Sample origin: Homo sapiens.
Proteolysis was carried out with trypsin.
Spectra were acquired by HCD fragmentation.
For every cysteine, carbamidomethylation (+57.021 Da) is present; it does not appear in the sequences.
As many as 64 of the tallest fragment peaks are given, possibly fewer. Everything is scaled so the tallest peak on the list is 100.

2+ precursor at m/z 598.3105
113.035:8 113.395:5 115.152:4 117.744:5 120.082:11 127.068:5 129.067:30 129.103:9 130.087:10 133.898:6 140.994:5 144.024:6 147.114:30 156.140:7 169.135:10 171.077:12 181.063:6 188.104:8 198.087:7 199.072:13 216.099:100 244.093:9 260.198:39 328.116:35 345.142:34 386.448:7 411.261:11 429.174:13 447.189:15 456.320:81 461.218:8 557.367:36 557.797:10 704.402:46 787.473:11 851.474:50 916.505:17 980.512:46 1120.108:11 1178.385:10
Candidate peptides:
#1 TNEFM[Oxidation]TPVLK, probability 99%
Modified residues: oxidation on M5 | Error: +9.2 ppm | Bonds covered: 7 of 9 | Taxon: Homo sapiens | Observed mass: 1194.606 Da | Order not shown by the fragments: T1-N2, P7-V8
Assignments:
b2	216.099
y4	456.320
y7	851.474
y6	704.402
y8	980.512
y2	260.198
y5	557.367
b3-NH3	328.116
b3	345.142
y1	147.114
b2-NH3	199.072
immonium F	120.082
y7-CH4SO	787.473
internal-TPVL	411.261
y1-NH3	130.087
y1-H2O	129.103
internal-NE	244.093
a2	188.104
b2-H2O	198.087